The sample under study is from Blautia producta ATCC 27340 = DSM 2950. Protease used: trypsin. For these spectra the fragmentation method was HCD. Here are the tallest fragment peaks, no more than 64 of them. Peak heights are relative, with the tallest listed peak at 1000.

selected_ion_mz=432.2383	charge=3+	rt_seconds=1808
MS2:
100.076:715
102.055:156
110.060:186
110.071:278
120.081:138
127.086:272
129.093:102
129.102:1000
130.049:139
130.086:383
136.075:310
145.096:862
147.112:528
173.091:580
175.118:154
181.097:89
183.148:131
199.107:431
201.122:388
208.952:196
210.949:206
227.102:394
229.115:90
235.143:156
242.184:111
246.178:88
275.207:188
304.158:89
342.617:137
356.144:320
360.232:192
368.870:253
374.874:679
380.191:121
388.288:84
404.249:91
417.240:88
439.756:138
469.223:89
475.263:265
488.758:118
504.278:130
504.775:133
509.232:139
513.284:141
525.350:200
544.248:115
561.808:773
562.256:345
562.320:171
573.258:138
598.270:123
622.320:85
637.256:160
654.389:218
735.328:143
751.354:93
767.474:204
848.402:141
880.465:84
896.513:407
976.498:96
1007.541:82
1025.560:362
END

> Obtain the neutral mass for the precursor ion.
Take the m/z, subtract 1.00728, multiply what remains by 3, and you get 1293.693 Da.

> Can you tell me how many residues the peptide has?
The peptide has 11 residues.

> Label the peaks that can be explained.
147.112 = y1 +K; 275.207 = y2 +K; 388.288 = y3 +L; 525.350 = y4 +H; 654.389 = y5 +E; 767.474 = y6 +I; 896.513 = y7 +E; 1025.560 = y8 +E; 513.284 = y8^2; 561.808 = y9^2 +P; 374.874 = y9^3; 173.091 = b2 +AT; 129.102 = y1-H2O; 130.086 = y1-NH3; 439.756 = y7-H2O^2; 1007.541 = y8-H2O; 504.278 = y8-H2O^2; 504.775 = y8-NH3^2; 145.096 = a2; 356.144 = int(PEE); 380.191 = int(IEH); 509.232 = int(EIEH); 598.270 = int(PEEIE); 735.328 = int(PEEIEH); 102.055 = imm(E); 110.071 = imm(H)

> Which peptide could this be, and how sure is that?
ATPEEIEHLKK
Est. probability: 0.99